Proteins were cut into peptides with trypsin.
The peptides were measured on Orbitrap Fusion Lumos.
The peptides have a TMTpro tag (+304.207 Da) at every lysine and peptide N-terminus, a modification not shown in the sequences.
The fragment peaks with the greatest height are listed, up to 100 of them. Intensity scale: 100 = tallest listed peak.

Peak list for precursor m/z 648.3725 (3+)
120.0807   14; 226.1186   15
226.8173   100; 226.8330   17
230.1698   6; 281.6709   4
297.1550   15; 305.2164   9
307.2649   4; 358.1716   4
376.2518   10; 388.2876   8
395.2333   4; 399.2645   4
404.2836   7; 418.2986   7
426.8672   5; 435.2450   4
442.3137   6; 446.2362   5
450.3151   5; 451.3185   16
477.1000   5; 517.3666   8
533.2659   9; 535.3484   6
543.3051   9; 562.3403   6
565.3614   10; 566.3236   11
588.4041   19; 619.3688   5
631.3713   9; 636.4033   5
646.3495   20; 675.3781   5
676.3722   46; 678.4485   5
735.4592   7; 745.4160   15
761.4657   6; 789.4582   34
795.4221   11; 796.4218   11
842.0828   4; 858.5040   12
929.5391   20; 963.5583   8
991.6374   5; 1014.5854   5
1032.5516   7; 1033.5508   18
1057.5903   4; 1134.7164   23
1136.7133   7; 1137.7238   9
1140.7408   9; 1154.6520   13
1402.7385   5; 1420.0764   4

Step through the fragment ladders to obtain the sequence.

Since the precursor at m/z 648.3725 has charge 3+, its neutral mass is 1942.096 Da.

y series | from C-terminus | start H2O + H+ (19.018):
y? 446.2362: +427.2184 = a stretch of undetermined residues
y? 533.2659: +87.0297 = S
y? 646.3495: +113.0836 = L/I
y? 745.4160: +99.0665 = V
y? 858.5040: +113.0880 = L/I
y? 929.5391: +71.0351 = A
y? 1057.5903: +128.0512 = Q
y? 1154.6520: +97.0617 = P
From the last y ion to the whole peptide (MH+): 788.45 = a stretch of undetermined residues

b ladder as read from the N-terminus, with a proton (1.007) as the base:
b1 376.2518: +375.2445 = A with the terminal +304.21
b3 676.3722: +300.1204 = a gap that may be H + Y, or N + W (this step gives no order)
b4 789.4582: +113.0860 = L/I

Sequence with mass gaps: A[gap 300.1204]LPQALVLS[gap 427.2184]. L = Leu or Ile.

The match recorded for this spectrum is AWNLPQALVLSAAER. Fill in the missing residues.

WN accounts for the 300.1204 gap (calc. 300.122).
AAER accounts for the 427.2184 gap (calc. 427.218).
Calculated mass 1942.096 Da; observed 1942.096 Da.

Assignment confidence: confident, 99%
Ions assigned: int PQA (297.16), tag ion (305.22), y(3)-NH3 (358.17), b(1) (376.25), y(4) (446.24), y(5) (533.27), y(6) (646.35), b(3) (676.37), y(7) (745.42), a(4) (761.47), b(4) (789.46), y(8) (858.50), y(9) (929.54), y(10) (1057.59), y(11) (1154.65)